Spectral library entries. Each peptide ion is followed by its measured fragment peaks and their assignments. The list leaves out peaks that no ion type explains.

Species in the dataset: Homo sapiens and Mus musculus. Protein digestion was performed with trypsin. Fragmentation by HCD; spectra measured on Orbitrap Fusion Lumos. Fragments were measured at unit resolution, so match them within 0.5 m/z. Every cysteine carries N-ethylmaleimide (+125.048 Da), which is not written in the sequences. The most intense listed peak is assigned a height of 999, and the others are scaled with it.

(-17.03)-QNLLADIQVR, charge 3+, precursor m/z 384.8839
112.15   490 = b1;
157.17   133 = y1-H2O;
175.17   301 = y1;
209.19   62 = b2-NH3;
226.16   465 = b2;
322.25   233 = b3-NH3;
367.29   135 = b7-H2O++;
376.38   62 = b7++;
402.30   553 = y3;
403.24   118 = y3 M+1;
515.37   999 = y4;
516.35   266 = y4 M+1;
638.38   211 = b6;
639.35   85 = b6 M+1;
797.46   64 = y7-NH3
Estimated confidence: 95%

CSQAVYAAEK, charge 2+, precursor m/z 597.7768
129.10   718 = y1-H2O;
136.12   308 = imm. Y;
147.19   609 = y1;
201.12   705 = a1;
288.12   880 = a2;
316.20   382 = b2;
347.19   308 = y3;
416.28   313 = a3;
418.25   425 = y4;
426.22   402 = b3-H2O;
515.21   369 = b4;
581.35   854 = y5;
582.27   256 = y5 M+1;
588.65   332 = p-H2O++;
680.40   598 = y6;
681.49   310 = y6 M+1;
751.45   999 = y7;
752.40   375 = y7 M+1;
879.43   374 = y8
Estimated confidence: 99%

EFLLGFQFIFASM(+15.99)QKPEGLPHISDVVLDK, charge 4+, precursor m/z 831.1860
249.16   714 = a2;
259.16   290 = b2-H2O;
277.18   950 = b2;
372.21   410 = b3-H2O;
375.29   213 = y3;
390.15   409 = b3;
561.92   491 = y10++;
743.41   233 = y20+++;
760.20   370 = y14++;
775.47   246 = y7;
781.07   408 = y21+++;
824.11   221 = y15++;
888.58   368 = y8;
940.90   552 = y25+++;
1005.40   565 = y18++;
1040.75   619 = y19++;
1114.36   999 = y20++;
1122.64   457 = y10;
1123.59   255 = y10 M+1;
1171.00   534 = y21++;
1244.44   449 = y22++;
1518.78   272 = y14
Estimated confidence: 99%

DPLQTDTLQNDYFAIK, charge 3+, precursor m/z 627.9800
147.13   383 = y1;
185.19   401 = a2;
213.21   352 = b2;
260.21   297 = y2;
326.16   291 = b3;
331.17   500 = y3;
454.25   422 = b4;
641.46   532 = y5;
652.35   337 = b6-H2O;
670.35   281 = b6;
753.33   999 = b7-H2O;
754.29   407 = b7-H2O M+1;
756.43   356 = y6;
771.40   996 = b7;
772.35   437 = b7 M+1;
870.44   946 = y7;
871.43   653 = y7 M+1;
884.50   564 = b8;
885.62   272 = b8 M+1;
998.51   459 = y8;
999.48   265 = y8 M+1
Estimated confidence: 98%

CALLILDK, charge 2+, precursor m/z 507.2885
129.06   384 = y1-H2O;
147.10   408 = y1;
262.09   914 = y2;
272.23   227 = a2;
300.27   289 = b2;
357.20   169 = y3-H2O;
375.21   999 = y3;
376.12   355 = y3 M+1;
413.23   454 = b3;
488.27   738 = y4;
489.19   282 = y4 M+1;
601.39   945 = y5;
602.36   456 = y5 M+1;
714.47   345 = y6
Estimated confidence: 99%

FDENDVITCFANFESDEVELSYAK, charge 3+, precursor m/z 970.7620
147.18   305 = y1;
218.20   240 = y2;
245.10   287 = b2-H2O;
263.12   264 = b2;
381.23   390 = y3;
468.28   603 = y4;
469.25   205 = y4 M+1;
581.37   326 = y5;
621.21   246 = b5;
703.21   217 = b6-NH3;
710.40   553 = y6;
711.35   291 = y6 M+1;
720.30   299 = b6;
809.43   498 = y7;
810.38   273 = y7 M+1;
833.31   226 = b7;
938.52   293 = y8;
939.58   202 = y8 M+1;
1053.56   406 = y9;
1054.51   331 = y9 M+1;
1140.57   999 = y10;
1141.59   680 = y10 M+1;
1162.42   205 = b9;
1269.58   771 = y11;
1270.57   516 = y11 M+1;
1416.67   320 = y12;
1417.74   198 = y12 M+1
Estimated confidence: 99%